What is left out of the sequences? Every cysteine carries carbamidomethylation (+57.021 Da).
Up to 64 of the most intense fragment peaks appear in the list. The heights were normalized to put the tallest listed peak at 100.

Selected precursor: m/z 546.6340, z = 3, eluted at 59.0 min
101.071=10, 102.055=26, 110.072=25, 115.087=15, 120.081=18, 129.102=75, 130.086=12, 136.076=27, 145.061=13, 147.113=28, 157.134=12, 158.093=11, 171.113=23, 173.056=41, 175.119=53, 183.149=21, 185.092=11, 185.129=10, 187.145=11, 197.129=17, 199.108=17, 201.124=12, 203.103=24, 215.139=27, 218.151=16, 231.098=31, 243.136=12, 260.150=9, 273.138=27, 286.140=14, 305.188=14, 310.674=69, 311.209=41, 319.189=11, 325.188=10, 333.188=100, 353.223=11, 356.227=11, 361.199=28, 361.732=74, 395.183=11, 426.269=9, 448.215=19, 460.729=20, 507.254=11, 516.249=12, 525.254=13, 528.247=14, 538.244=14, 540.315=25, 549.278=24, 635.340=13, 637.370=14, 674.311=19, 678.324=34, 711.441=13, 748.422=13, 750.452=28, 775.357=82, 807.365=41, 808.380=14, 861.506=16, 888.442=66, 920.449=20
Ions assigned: {"175.119": "y1", "333.188": "y3", "448.215": "y4", "273.138": "y5(2+)", "674.311": "y6", "775.357": "y7", "888.442": "y8", "199.108": "b2", "426.269": "b4", "540.315": "b5", "637.370": "b6", "319.189": "b6(2+)", "750.452": "b7", "158.093": "y1-NH3", "528.247": "y5-NH3", "310.674": "b6-NH3(2+)", "171.113": "a2", "325.188": "int(NPI)", "102.055": "immonium E"}
Possible identities:
#1 TPVKNPIITEPDGTR (0.99)
Modified residues: none
Elemental formula: C71H120N20O24
Theoretical neutral mass: 1636.8784 Da
Intensity explained: 40%
Bonds covered: 11 of 14
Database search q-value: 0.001
Observed mass: 1636.880 Da
Residues the ladder does not order: T1-P2, V3-K4, G13-T14

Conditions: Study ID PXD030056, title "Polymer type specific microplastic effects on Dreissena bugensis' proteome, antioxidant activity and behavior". The sample is from Dreissena rostriformis bugensis. Recorded for this sample: material: digestive gland. For digestion, trypsin was used. Instrument | Q Exactive HF-X.